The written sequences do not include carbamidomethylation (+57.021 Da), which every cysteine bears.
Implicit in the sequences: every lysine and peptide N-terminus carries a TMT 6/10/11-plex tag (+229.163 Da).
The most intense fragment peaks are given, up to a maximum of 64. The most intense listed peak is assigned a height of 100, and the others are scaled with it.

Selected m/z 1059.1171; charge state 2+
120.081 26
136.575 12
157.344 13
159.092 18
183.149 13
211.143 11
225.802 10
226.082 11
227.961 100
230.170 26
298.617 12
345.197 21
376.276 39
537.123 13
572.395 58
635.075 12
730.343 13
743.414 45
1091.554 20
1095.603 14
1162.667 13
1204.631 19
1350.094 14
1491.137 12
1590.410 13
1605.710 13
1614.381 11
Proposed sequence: DLGIDFSNLLVEPVK
Assignment confidence: 0.90
Alternative assignments: none close
PTMs: only the fixed ones
Precursor mass error: +0.5 ppm
Intensity explained: 44%
Precursor neutral mass: 2116.220 Da
Residues whose order the peaks leave open: L2-D5, F6-N8, L10-E12, P13-V14
Peaks accounted for:
y(1)	376.276
y(3)	572.395
b(1)	345.197
b(5)	743.414
b(8)	1091.554
b(9)	1204.631
imm F	120.081
cleaved tag	230.170

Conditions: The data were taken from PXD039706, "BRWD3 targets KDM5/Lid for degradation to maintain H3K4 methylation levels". Organism(s): Drosophila melanogaster. 18-24 h embryos lysed in NP40 buffer; anti-HA magnetic bead IP; methanol/chloroform precipitation, trypsin digestion, TMT10plex labelling, pooled; MudPIT (C18/SCX) nanoLC-MS/MS with data-dependent HCD on Orbitrap. Protein cleavage by trypsin. Mass spectrometer Orbitrap Fusion, fragmentation HCD.